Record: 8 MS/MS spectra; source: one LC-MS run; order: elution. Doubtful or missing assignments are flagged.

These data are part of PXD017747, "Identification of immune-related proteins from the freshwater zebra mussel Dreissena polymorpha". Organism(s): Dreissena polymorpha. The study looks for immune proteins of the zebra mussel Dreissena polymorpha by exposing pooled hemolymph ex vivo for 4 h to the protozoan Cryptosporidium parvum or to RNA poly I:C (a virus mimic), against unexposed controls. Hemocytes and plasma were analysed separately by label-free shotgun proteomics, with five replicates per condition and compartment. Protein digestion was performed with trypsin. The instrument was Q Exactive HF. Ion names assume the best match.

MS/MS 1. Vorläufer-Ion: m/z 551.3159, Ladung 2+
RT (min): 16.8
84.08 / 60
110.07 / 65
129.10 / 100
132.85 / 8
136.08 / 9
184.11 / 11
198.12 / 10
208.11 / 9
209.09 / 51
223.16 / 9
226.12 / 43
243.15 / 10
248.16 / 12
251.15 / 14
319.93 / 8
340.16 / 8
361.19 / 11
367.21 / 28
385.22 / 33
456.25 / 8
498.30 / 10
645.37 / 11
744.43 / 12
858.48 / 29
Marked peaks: [(129.10, "y1-H2O+"), (110.07, "immonium H"), (84.08, "immonium K-NH3"), (226.12, "b2-NH3+"), (385.22, "y3+"), (858.48, "y7+"), (367.21, "y3-H2O+"), (251.15, "int. IH"), (248.16, "y2+"), (744.43, "y6+"), (645.37, "y5+"), (361.19, "int. NVF"), (498.30, "y4+"), (243.15, "b2+"), (223.16, "int. IH-CO"), (456.25, "b4+"), (340.16, "b3-NH3+")]
Ranking: {"NKNVFIHTK via the M+1 peak": "firm, 99%"}
Explained intensity: 81%; Bonds covered: 6 of 8

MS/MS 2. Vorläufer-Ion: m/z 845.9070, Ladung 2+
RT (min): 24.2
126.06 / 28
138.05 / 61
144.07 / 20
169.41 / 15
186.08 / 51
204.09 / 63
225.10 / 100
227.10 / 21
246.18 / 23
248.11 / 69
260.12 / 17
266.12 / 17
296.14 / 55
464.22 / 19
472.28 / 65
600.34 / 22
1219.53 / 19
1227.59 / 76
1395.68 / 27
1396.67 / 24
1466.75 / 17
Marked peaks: [(225.10, "b2+"), (1227.59, "y12+"), (472.28, "y4+"), (296.14, "b3+"), (1395.68, "y14+"), (246.18, "y2+"), (600.34, "y6+"), (227.10, "int. PE"), (464.22, "b5+"), (1219.53, "b13+")]
Ranking: {"HSAPAPQEASN[Deamidated]GAPEVK": "good, 85%", "anything else": "speculative, 15%"}
Explained intensity: 53%; Bonds covered: 6 of 16

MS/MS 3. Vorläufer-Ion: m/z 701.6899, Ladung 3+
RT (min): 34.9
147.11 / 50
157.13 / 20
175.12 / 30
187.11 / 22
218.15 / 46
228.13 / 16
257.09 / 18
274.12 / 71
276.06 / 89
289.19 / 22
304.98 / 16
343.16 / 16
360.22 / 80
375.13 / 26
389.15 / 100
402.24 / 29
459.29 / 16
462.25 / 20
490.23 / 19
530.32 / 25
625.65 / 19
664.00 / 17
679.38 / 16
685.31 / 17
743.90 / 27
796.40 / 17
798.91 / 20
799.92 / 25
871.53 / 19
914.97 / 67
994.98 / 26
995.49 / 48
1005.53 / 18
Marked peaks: [(389.15, "b3+"), (276.06, "int. C[Carbamidomethyl]D"), (360.22, "y4+"), (274.12, "b2+"), (914.97, "y18++"), (147.11, "y1+"), (995.49, "y19++ 13C"), (218.15, "y2+"), (743.90, "y15++"), (994.98, "y19++"), (375.13, "int. C[Carbamidomethyl]DV"), (530.32, "y6+"), (289.19, "y3+"), (798.91, "y16-H2O++"), (871.53, "y9+"), (343.16, "int. DVQ"), (459.29, "y5+"), (228.13, "int. VQ"), (679.38, "y14++")]
Ranking: {"IC[Carbamidomethyl]DVQEGDKADVNKAVAAAK via the M+1 peak": "firm, 99%"}
Explained intensity: 73%; Bonds covered: 12 of 19

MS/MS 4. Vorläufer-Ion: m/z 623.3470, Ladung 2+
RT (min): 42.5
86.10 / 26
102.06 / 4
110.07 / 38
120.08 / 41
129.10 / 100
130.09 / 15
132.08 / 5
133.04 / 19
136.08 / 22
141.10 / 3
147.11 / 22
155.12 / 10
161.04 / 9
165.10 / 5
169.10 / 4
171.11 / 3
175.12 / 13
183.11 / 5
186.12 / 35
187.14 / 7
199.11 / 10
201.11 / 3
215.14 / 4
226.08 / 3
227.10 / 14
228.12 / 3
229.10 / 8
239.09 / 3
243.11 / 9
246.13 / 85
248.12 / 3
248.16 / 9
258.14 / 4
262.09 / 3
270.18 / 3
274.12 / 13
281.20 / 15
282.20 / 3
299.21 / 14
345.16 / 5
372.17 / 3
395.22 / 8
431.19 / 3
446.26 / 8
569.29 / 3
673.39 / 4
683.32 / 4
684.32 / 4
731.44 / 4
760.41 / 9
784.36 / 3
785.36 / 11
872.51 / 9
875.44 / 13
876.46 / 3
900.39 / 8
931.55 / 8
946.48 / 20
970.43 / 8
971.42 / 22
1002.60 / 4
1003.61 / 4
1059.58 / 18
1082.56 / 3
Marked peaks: [(129.10, "y1-H2O+"), (186.12, "b2+"), (86.10, "immonium L/I"), (147.11, "y1+"), (946.48, "y9+"), (1059.58, "y10+"), (130.09, "y1-NH3+"), (281.20, "b3-H2O+"), (299.21, "b3+"), (875.44, "y8+"), (760.41, "y7+"), (446.26, "y4+"), (102.06, "immonium E"), (169.10, "b2-NH3+"), (673.39, "y6+"), (258.14, "y2-H2O+")]
Ranking: {"GKLADSLNGLEK via the M+1 peak": "firm, 99%"}
Explained intensity: 40%; Bonds covered: 7 of 11

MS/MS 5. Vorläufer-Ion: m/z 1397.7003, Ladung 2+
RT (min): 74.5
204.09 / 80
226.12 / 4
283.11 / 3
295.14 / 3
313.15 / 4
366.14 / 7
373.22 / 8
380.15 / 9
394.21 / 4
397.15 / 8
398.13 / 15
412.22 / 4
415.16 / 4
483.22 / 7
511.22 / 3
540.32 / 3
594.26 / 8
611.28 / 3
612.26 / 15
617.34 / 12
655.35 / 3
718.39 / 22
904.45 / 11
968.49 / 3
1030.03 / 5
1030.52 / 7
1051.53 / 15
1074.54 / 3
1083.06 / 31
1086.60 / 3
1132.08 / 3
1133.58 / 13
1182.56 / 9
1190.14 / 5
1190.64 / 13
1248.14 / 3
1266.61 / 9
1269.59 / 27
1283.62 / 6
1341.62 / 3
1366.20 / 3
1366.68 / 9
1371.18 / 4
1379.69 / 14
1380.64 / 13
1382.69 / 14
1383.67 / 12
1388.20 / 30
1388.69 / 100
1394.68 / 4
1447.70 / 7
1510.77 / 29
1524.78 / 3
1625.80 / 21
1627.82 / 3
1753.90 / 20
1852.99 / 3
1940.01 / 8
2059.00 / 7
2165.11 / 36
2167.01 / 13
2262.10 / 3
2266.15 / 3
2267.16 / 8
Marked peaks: [(1388.69, "precursor-NH3++"), (2165.11, "y19+"), (1083.06, "y19++"), (1388.20, "precursor-H2O++"), (1510.77, "y13+"), (1269.59, "y11+"), (718.39, "y6+"), (1625.80, "y14+"), (1753.90, "y15+"), (612.26, "b6-NH3+"), (1051.53, "y9+"), (398.13, "b4-NH3+"), (1382.69, "y12+"), (1133.58, "y20++"), (1190.64, "y21++ 13C"), (617.34, "y5+"), (904.45, "y8+"), (1266.61, "b12-NH3+"), (1182.56, "y10+"), (397.15, "b4-H2O+"), (373.22, "y3+"), (1940.01, "y17+"), (2267.16, "y20+ 13C"), (2059.00, "b19-NH3+"), (1283.62, "b12+"), (1190.14, "y21++"), (313.15, "int. PQS"), (1394.68, "b13-NH3+"), (226.12, "int. PQ"), (412.22, "int. PQSV"), (415.16, "b4+"), (295.14, "int. PQS-H2O"), (1852.99, "y16+"), (511.22, "b5-NH3+"), (1524.78, "b14+"), (1074.54, "y19-NH3++"), (283.11, "b3-NH3+"), (611.28, "b6-H2O+"), (2266.15, "y20+"), (655.35, "int. PQSVKD"), (540.32, "int. PQSVK")]
Ranking: {"QGNDITPQSVKDKLSMFGETPFPTR via the M+1 peak": "firm, 99%"}
Explained intensity: 71%; Bonds covered: 16 of 24

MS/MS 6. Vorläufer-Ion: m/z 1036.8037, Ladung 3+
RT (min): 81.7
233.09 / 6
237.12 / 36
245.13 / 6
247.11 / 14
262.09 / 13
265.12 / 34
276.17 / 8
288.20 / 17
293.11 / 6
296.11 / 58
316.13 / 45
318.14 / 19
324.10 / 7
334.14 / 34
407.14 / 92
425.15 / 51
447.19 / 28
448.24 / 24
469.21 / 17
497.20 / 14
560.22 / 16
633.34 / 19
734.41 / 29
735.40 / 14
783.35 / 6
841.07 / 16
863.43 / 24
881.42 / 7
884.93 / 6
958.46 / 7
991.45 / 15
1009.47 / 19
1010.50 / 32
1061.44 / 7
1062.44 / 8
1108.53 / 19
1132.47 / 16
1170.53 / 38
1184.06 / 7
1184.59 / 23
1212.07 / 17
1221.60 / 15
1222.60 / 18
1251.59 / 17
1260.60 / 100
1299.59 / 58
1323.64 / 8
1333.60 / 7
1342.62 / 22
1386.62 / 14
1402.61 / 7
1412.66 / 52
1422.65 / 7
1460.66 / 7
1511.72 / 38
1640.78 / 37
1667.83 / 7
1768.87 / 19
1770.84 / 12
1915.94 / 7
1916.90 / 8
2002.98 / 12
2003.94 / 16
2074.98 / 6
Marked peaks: [(1260.60, "y21++"), (407.14, "b3-H2O+"), (296.11, "int. C[Carbamidomethyl]Y-CO"), (1299.59, "y10+"), (1412.66, "y11+"), (425.15, "b3+"), (1170.53, "y9+"), (1511.72, "y12+"), (1640.78, "y13+"), (237.12, "a2+"), (265.12, "b2+"), (1010.50, "y8+"), (734.41, "y6+"), (447.19, "int. PGYE"), (863.43, "y7+"), (448.24, "y3+"), (633.34, "y5+"), (1768.87, "y14+"), (318.14, "int. YPG"), (1212.07, "y20++"), (1251.59, "y21-H2O++"), (247.11, "b2-H2O+"), (262.09, "int. TC[Carbamidomethyl]"), (2002.98, "y16+"), (1915.94, "y15+"), (324.10, "int. C[Carbamidomethyl]Y"), (958.46, "y15++"), (1333.60, "y22-NH3++"), (293.11, "int. YE"), (884.93, "y14++")]
Ranking: {"YTC[Carbamidomethyl]YPGYEASFKEVIEC[Carbamidomethyl]FETGKWSR via the M+1 peak": "firm, 99%"}
Explained intensity: 66%; Bonds covered: 17 of 24

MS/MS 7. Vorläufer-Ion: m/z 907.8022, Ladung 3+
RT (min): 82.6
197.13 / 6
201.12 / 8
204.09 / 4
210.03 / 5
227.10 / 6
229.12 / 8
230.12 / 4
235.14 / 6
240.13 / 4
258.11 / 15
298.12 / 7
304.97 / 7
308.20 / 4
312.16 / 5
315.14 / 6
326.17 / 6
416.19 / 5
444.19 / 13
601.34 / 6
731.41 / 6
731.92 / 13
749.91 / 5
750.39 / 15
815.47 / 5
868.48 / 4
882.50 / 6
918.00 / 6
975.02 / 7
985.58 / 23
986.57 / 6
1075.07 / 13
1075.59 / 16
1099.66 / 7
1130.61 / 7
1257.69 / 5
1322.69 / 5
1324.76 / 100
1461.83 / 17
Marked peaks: [(1324.76, "y12+"), (985.58, "y9+"), (1461.83, "y13+"), (258.11, "b3+"), (1075.07, "y19++"), (444.19, "b4+"), (201.12, "int. TV"), (975.02, "y17++"), (1130.61, "y20-NH3++"), (227.10, "int. PE"), (731.41, "y13++"), (315.14, "int. WQ"), (601.34, "y5+"), (416.19, "a4+"), (815.47, "y7+"), (230.12, "a3+")]
Ranking: {"AGEWQTVDVSWHPEIGLTLLANQR via the M+1 peak": "good, 90%"}
Explained intensity: 62%; Bonds covered: 9 of 23

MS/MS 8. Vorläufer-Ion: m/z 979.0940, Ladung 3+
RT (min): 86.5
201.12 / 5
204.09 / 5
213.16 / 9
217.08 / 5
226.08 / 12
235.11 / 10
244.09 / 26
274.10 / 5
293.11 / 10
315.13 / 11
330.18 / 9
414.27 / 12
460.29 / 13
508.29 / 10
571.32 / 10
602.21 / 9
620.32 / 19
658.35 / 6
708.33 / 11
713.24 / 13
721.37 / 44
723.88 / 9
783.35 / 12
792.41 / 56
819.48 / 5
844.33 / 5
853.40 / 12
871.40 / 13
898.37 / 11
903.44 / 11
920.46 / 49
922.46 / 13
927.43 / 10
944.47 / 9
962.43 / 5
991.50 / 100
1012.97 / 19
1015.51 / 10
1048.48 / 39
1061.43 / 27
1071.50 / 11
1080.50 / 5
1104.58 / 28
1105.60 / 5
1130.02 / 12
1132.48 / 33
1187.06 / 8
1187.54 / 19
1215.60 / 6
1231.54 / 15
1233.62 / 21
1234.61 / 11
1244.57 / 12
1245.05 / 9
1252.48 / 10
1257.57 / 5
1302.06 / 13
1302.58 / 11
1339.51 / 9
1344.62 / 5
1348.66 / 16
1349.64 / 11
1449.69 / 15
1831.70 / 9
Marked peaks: none made
Ranking: unassigned